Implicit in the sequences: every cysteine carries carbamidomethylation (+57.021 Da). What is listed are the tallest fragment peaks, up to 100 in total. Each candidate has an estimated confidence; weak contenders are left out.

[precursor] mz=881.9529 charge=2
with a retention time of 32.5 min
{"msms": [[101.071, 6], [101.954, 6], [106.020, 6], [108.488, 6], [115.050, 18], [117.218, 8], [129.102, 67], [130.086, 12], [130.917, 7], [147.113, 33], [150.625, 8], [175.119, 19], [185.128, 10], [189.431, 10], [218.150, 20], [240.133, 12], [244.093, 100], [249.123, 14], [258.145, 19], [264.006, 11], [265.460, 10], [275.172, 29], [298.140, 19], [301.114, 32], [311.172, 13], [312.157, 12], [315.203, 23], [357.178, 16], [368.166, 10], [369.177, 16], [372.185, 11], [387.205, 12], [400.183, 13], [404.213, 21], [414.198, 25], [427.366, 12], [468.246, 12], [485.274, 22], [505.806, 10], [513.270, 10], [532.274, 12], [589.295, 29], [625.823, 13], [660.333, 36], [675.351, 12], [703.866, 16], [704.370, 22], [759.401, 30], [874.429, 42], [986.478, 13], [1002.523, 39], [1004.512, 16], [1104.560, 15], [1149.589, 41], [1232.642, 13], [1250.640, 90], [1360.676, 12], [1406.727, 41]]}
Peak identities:
mz,ion
244.093,b3
1250.640,y12
129.102,y1-H2O
874.429,y9
1406.727,y14
1149.589,y11
1002.523,y10
660.333,y7
147.113,y1
759.401,y8
275.172,y3
589.295,y6
414.198,b5
704.370,y14++ isotope
485.274,a6
404.213,y4
218.150,y2
258.145,y3-NH3
115.050,b2
1004.512,b10
357.178,b4
703.866,y14++
249.123,internal TF
625.823,y12++
1232.642,y12-H2O
532.274,y5
130.086,y1-NH3
675.351,y13++
513.270,b6
101.071,immonium Q
Putative IDs: {"GGEIGVTFKDVAGQEGAK": 0.99}
Modified residues: none; Molecular formula: C76H123N21O27; Theoretical neutral mass: 1761.8897 Da; Precursor mass error: +0.9 ppm; Share of listed intensity explained: 71%; Cleavages seen: 16 of 17; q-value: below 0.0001; Source protein: ATP-dependent zinc metalloprotease FtsH (ftsH, A0A2G9IGA4); Taxon: Prevotella intermedia

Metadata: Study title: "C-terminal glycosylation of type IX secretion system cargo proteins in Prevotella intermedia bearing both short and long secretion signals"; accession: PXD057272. Sample origin: Prevotella intermedia ATCC 25611 = DSM 20706. Sample details: strain: ATCC 25611; medium: brain-heart infusion and tryptic soy broth with hemin, vitamin K and cysteine; time: 24 h growth. Proteolysis was carried out with trypsin. Acquisition was done on Orbitrap Fusion Lumos.